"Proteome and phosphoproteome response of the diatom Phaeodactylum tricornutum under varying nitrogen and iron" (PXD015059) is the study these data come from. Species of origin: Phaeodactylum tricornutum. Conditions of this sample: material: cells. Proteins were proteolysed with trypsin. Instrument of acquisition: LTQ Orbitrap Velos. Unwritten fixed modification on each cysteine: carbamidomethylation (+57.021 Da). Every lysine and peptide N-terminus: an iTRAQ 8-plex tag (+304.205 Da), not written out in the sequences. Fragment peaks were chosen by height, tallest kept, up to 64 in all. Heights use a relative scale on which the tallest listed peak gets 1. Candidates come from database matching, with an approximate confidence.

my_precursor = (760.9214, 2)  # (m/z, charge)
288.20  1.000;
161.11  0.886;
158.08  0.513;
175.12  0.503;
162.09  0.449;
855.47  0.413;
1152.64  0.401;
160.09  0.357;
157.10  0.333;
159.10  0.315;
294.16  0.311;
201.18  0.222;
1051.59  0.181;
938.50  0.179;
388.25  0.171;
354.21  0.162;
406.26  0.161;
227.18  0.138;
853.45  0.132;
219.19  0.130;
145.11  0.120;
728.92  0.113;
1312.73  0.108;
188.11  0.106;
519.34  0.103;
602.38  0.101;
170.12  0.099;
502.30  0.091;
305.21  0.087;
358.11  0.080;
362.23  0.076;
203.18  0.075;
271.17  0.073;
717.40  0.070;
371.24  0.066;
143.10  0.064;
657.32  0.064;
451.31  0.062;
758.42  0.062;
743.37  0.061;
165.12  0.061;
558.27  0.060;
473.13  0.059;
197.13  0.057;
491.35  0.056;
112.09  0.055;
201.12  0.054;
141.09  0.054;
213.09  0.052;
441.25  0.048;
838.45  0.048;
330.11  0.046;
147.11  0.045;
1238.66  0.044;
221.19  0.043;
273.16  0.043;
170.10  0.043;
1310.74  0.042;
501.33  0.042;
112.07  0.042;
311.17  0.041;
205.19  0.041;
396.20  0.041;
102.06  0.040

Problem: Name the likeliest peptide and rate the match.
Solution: TLM[Oxidation]PGGVSSPVR, high, 99%

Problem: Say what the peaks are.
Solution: {"175.12": "y1", "371.24": "y3", "758.42": "y8", "855.47": "y9", "406.26": "b1", "519.34": "b2", "354.21": "y3-NH3", "441.25": "y4-NH3", "838.45": "y9-NH3", "938.50": "y10-CH4SO", "1051.59": "y11-CH4SO", "501.33": "b2-H2O", "602.38": "b3-CH4SO", "491.35": "a2", "728.92": "precursor-CH4SO++", "112.09": "imm(R-NH3)", "305.21": "whole tag"}

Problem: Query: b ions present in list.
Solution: b1 and b2.